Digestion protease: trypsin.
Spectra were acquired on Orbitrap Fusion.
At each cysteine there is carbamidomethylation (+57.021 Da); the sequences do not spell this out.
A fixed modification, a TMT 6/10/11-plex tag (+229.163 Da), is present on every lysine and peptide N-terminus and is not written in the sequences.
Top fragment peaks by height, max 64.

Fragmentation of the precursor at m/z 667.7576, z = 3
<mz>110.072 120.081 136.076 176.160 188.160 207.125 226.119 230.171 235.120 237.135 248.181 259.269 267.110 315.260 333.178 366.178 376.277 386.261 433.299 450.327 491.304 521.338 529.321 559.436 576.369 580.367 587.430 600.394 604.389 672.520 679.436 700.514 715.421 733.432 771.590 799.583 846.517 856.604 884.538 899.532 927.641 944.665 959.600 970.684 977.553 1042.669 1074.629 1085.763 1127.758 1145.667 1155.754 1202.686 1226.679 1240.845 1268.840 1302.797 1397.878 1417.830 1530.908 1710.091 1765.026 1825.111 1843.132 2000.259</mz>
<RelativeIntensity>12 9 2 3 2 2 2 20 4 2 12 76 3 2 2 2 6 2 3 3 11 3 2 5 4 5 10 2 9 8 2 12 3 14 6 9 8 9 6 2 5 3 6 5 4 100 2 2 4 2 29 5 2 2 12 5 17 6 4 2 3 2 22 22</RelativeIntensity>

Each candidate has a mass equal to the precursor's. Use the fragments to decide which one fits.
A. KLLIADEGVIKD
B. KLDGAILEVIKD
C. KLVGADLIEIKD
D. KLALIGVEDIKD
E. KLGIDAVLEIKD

The peptide is KLVGADLIEIKD (C).

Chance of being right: 99%
Peak labels:
y2+	491.304
y3+	604.389
y4+	733.432
y5+	846.517
y6+	959.600
y7+	1074.629
y8+	1145.667
y9+	1202.686
b1+	587.430
b2+	700.514
b3+	799.583
b4+	856.604
b5+	927.641
b6+	1042.669
b7+	1155.754
b8+	1268.840
b9+	1397.878
y4-H2O+	715.421
a1+	559.436
a2+	672.520
a3+	771.590
a7+	1127.758
a8+	1240.845
internal-EIK	600.394
intact tag	230.171